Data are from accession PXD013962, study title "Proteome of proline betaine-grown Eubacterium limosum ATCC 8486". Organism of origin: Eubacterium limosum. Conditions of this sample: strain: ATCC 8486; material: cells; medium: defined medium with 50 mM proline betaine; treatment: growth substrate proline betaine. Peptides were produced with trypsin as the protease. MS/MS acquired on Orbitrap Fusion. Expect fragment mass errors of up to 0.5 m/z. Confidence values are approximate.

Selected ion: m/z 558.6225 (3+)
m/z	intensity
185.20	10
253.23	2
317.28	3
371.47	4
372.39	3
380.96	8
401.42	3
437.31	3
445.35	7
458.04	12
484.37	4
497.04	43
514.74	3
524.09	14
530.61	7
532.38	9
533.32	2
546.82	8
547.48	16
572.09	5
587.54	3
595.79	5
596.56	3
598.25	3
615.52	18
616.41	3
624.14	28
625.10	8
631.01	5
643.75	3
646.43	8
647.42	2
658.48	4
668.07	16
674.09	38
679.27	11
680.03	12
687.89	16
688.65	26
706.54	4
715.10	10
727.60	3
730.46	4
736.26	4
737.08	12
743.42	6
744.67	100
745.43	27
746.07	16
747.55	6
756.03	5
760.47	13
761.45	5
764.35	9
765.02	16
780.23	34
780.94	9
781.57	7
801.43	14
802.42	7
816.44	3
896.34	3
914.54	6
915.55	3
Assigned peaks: b12++ or b6 = 615.52; b8 = 801.43; y8 = 760.47; b9++ = 458.04; b14++ = 679.27; b15++ = 715.10; b2 = 185.20; y16++ = 780.94; y6 = 532.38; b16++ = 764.35; y7 = 646.43; y8++ = 380.96; b8 13C = 802.42; y5 = 445.35; y8-NH3 = 743.42; b9 = 914.54; y8 13C = 761.45; y12++ = 595.79; b5 = 484.37; b7 = 730.46; b9 13C = 915.55; b8++ = 401.42; y9++ = 437.31; y3 = 317.28; y7 13C = 647.42; y6 13C = 533.32
Candidates, best first:
1) LAGEIMDALNNSGAAVK (prob. 0.99)
Modifications: none
Precursor error: +0.1 ppm
Explained intensity: 27%
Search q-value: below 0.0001
Organism: Eubacterium limosum
Observed mass: 1672.846 Da
Order taken from the database: G3-I5, M6-D7, G13-A14